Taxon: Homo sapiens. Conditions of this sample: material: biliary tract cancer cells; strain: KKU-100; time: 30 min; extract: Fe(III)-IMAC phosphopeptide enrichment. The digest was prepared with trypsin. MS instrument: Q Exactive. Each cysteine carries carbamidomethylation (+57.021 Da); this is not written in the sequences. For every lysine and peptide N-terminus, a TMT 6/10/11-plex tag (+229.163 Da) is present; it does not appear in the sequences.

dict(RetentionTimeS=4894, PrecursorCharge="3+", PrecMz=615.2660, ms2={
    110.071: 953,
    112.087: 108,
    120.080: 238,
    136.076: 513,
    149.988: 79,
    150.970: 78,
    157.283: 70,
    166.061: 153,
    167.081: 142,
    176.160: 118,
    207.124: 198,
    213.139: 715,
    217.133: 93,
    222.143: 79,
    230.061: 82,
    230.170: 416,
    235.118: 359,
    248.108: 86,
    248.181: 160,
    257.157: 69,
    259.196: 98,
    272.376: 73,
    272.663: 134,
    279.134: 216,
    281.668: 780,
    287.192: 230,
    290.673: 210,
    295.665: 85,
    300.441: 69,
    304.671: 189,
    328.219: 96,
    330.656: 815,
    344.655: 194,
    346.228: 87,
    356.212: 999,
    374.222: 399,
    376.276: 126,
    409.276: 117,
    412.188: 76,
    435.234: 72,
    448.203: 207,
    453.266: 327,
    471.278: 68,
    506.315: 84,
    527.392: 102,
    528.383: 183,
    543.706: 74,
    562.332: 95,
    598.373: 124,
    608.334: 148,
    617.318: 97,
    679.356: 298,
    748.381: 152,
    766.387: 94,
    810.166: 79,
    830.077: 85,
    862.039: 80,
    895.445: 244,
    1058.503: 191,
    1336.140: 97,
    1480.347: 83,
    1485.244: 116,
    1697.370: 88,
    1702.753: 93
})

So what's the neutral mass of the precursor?
M = (m/z − 1.00728) × 3 = 1842.776 Da.

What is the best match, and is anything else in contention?
GSPHY[Phospho]FS[Phospho]PFRPY, probability 0.95

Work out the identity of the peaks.
y2 279.134, y3 435.234, y5 679.356, b1 287.192, b2 374.222, b3 471.278, b4 608.334, b4^2 304.671, y6-H3PO4 748.381, y7-H3PO4 895.445, b2-H2O 356.212, b3-H2O 453.266, b4-H2O^2 295.665, a1 259.196, a2 346.228, int. PH-CO 207.124, int. PH 235.118, imm(H) 110.071, imm(R-NH3) 112.087, imm(F) 120.080, imm(Y) 136.076, tag ion 230.170

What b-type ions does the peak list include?
b1, b2, b3 and b4.